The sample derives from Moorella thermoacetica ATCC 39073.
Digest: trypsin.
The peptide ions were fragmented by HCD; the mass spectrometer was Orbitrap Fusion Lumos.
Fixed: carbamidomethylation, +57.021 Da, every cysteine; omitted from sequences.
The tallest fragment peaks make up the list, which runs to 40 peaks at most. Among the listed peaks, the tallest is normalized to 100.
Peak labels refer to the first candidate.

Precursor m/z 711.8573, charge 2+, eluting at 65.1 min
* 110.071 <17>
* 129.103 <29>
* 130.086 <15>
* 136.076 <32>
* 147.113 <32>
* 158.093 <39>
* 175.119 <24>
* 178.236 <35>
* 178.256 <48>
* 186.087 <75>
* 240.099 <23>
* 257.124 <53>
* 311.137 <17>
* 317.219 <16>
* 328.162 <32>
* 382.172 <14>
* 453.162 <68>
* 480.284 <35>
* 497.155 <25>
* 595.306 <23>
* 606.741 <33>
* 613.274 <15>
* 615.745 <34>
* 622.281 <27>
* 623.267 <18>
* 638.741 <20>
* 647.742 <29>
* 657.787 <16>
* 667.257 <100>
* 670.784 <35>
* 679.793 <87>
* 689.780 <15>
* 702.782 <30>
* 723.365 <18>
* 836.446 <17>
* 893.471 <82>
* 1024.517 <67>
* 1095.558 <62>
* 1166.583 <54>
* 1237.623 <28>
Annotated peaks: 147.113 is y1 +K, 317.219 is y3 +GI, 480.284 is y4 +Y, 595.306 is y5 +D, 723.365 is y6 +Q, 836.446 is y7 +L, 893.471 is y8 +G, 1024.517 is y9 +M, 1095.558 is y10 +A, 1166.583 is y11 +A, 1237.623 is y12 +A, 186.087 is b2 +NA, 257.124 is b3 +A, 328.162 is b4 +A, 129.103 is y1-H2O, 130.086 is y1-NH3, 240.099 is b3-NH3, 311.137 is b4-NH3, 382.172 is b5-NH3, 158.093 is a2, 136.076 is Imm-Y
Proposed peptides: {"NAAAAMGLQDYGIK": 0.99}
Modified residues: none | Calculated mass: 1421.6973 Da | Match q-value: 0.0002 | Neutral mass: 1421.700 Da | Cleavage: one end was not made by the enzyme